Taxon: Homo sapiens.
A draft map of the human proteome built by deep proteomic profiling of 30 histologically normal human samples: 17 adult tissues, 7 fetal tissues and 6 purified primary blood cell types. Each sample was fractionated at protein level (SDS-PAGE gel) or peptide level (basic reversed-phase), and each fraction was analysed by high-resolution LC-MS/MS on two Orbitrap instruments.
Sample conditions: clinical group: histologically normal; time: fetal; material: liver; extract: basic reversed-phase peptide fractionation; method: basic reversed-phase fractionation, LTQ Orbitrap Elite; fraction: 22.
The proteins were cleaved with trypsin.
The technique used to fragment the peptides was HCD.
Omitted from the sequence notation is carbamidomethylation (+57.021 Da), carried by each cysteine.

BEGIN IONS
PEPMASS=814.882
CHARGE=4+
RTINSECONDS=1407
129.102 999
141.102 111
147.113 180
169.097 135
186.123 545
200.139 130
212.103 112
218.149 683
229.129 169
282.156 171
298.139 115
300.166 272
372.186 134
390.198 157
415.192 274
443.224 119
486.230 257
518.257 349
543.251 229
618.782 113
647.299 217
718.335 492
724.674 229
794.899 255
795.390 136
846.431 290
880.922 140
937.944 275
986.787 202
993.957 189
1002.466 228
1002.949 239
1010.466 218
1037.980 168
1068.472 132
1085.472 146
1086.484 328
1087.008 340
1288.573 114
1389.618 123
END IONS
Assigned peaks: y1-H2O (129.102), PA-CO internal (141.102), y1 (147.113), PA internal (169.097), GK internal (186.123), y2-H2O (200.139), b2-NH3 (212.103), y2 (218.149), b2 (229.129), b3-H2O (282.156), PAE internal (298.139), b3 (300.166), y4-H2O (372.186), y4 (390.198), b4 (415.192), y5-H2O (443.224), b5 (486.230), y6 (518.257), b6 (543.251), b13-NH3^2+ (618.782), y7 (647.299), y8 (718.335), y22^3+ (724.674), y16^2+ (794.899), y9 (846.431), y18^2+ (880.922), y19^2+ (937.944), y20-NH3^2+ (993.957), y20^2+ (1002.466), y21^2+ (1037.980), b11-NH3 (1068.472)
Matches:
1. (+43.01)-GKADAGKEGNNPAENGDAKTDQAQKAEGAGDAK, probability 0.99
PTMs: carbamylation on the N-terminus
Chemical formula: C129H210N44O55
Share of listed intensity explained: 81%
Protein: Non-histone chromosomal protein HMG-17 (HMGN2, P05204)
Position in protein: 58-90
Protein's organism: Homo sapiens
Observed mass: 3255.499 Da